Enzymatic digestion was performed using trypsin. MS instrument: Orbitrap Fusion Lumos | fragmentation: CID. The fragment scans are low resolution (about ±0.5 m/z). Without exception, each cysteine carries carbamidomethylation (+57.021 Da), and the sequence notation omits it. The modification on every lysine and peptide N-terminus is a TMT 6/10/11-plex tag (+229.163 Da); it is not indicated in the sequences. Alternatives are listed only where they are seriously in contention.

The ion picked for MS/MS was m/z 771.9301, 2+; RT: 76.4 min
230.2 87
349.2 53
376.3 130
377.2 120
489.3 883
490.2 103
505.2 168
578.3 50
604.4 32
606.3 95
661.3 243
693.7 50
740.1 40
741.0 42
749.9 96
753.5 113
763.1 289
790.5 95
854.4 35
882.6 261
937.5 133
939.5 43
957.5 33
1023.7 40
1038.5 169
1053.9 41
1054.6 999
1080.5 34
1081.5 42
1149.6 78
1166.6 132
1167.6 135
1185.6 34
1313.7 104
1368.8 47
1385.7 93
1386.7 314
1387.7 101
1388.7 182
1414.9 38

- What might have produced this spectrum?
  FQTFEGDLK, 99%

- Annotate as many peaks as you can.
  y1 (376.3); y2 (489.3); y3 (604.4); y4 (661.3); y5 (790.5); y6 (937.5); y7 (1038.5); y8 (1166.6); b1 (377.2); b2 (505.2); b3 (606.3); b4 (753.5); b5 (882.6); b6 (939.5); b7 (1054.6); b8 (1167.6); a1 (349.2); a3 (578.3); a5 (854.4); parent-H2O^2 (763.1); y2+i (490.2)